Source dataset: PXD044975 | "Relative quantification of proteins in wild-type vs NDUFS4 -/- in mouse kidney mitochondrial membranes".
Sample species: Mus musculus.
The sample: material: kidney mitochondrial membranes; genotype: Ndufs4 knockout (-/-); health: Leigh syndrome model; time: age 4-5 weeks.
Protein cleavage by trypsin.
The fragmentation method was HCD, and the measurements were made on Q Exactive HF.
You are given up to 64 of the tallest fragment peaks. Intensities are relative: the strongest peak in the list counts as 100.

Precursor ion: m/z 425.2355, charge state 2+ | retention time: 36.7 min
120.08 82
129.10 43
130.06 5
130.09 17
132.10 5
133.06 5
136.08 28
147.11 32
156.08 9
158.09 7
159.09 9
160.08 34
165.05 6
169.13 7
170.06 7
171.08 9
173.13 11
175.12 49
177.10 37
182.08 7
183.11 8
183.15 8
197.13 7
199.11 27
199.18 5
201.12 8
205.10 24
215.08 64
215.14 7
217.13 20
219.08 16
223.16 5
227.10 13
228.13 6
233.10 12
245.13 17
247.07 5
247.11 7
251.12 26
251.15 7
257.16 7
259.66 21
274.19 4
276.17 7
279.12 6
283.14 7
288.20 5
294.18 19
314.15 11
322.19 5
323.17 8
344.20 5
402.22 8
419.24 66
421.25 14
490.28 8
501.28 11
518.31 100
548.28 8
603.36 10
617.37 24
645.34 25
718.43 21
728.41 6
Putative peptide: MTVPFVR (99%)
Chemical formula: C39H64N10O9S
Explained intensity: 48%
Backbone bonds with an ion: 6 of 6
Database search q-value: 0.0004
Species: Mus musculus
Observed mass: 848.456 Da
Specificity: one end was not made by the enzyme
Peak identities:
  120.08 immonium F
  158.09 y1-NH3
  169.13 internal VP-CO
  173.13 internal TV-CO
  175.12 y1
  183.11 internal TV-H2O
  197.13 internal VP
  201.12 internal TV
  205.10 a2
  215.08 b2-H2O
  217.13 internal PF-CO
  233.10 b2
  245.13 internal PF
  257.16 y2-NH3
  259.66 y4^2
  274.19 y2
  314.15 b3-H2O
  344.20 internal VPF
  421.25 y3
  501.28 y4-NH3
  518.31 y4
  617.37 y5
  718.43 y6